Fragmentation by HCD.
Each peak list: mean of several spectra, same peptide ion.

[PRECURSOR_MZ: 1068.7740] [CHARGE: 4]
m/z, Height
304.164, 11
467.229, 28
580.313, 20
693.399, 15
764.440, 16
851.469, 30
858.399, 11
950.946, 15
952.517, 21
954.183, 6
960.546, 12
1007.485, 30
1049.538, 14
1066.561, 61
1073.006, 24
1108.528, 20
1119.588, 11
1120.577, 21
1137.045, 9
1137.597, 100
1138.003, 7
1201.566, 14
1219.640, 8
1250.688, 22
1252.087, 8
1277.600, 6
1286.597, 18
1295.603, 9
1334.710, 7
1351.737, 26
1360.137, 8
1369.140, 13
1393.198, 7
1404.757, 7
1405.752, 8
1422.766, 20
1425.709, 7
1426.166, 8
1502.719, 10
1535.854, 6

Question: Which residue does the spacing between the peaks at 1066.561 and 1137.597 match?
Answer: Peak-to-peak difference 71.036; matches alanine (A), residue mass 71.037.

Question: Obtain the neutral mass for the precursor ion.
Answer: First m/z − 1.00728, then × 4: 4271.067 Da.

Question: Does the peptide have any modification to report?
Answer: The answer is no.

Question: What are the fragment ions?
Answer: 304.164 y2 +ER | 467.229 y3 +Y | 580.313 y4 +L | 693.399 y5 +L | 764.440 y6 +A | 851.469 y7 +S | 952.517 y8 +T | 1066.561 y9 +N | 1137.597 y10 +A | 1250.688 y11 +L | 1351.737 y12 +T | 1422.766 y13 +A | 1535.854 y14 +L | 858.399 b14 2+ | 950.946 b16 2+ +NA | 1007.485 b17 2+ +L | 1073.006 b18 2+ +M | 1108.528 b19 2+ +A | 1137.045 b20 2+ +G | 1201.566 b21 2+ +E | 1252.087 b22 2+ +T | 1295.603 b23 2+ +S | 1369.140 b24 2+ +F | 1049.538 y9-NH3 | 1119.588 y10-H2O | 1120.577 y10-NH3 | 1334.710 y12-NH3 | 1404.757 y13-H2O | 1405.752 y13-NH3 | 1286.597 b23-H2O 2+ | 1360.137 b24-H2O 2+ | 1502.719 b27-H2O 2+

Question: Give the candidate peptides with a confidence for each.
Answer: MNKAEFYADLNRDFNALMAGETSFLATLANTSALLYER
Probability correct: 0.99
Also possible: none found